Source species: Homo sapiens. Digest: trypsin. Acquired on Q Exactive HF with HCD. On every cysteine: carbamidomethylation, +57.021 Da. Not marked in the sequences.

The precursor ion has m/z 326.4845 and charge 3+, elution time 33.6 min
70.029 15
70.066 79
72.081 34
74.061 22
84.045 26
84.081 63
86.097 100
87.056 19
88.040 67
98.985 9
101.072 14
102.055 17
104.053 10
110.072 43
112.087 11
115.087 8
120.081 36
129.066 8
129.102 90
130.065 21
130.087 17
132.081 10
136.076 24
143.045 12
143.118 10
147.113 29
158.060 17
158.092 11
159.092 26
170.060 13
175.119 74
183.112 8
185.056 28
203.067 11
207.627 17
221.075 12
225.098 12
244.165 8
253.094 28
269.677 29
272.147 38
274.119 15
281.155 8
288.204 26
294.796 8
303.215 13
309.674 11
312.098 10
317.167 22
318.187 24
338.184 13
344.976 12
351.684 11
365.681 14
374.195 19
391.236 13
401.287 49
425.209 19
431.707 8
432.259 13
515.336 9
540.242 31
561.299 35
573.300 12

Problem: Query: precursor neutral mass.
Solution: The m/z less the proton mass (1.00728), all multiplied by 3, is 976.432 Da.

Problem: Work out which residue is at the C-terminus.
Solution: R = arginine.

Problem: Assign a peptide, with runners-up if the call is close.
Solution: DDWEEKR
Reliability: 99%

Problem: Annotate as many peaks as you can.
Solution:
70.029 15 ?
70.066 79 ?
72.081 34 ?
74.061 22 ?
84.045 26 imm. E-H2O
84.081 63 imm. K-NH3
86.097 100 ?
87.056 19 ?
88.040 67 a(1)
98.985 9 ?
101.072 14 ?
102.055 17 imm. E
104.053 10 ?
110.072 43 ?
112.087 11 imm. R-NH3
115.087 8 ?
120.081 36 ?
129.066 8 ?
129.102 90 ?
130.065 21 ?
130.087 17 ?
132.081 10 ?
136.076 24 ?
143.045 12 ?
143.118 10 ?
147.113 29 ?
158.060 17 ?
158.092 11 y(1)-NH3
159.092 26 imm. W
170.060 13 ?
175.119 74 y(1)
183.112 8 ?
185.056 28 ?
203.067 11 a(2)
207.627 17 y(3)-H2O++
221.075 12 ?
225.098 12 ?
244.165 8 ?
253.094 28 ?
269.677 29 ?
272.147 38 y(4)-H2O++
274.119 15 ?
281.155 8 y(4)++
288.204 26 ?
294.796 8 ?
303.215 13 y(2)
309.674 11 ?
312.098 10 ?
317.167 22 ?
318.187 24 ?
338.184 13 ?
344.976 12 ?
351.684 11 ?
365.681 14 y(5)-NH3++
374.195 19 y(5)++
391.236 13 ?
401.287 49 ?
425.209 19 ?
431.707 8 y(6)++
432.259 13 y(3)
515.336 9 ?
540.242 31 ?
561.299 35 y(4)
573.300 12 ?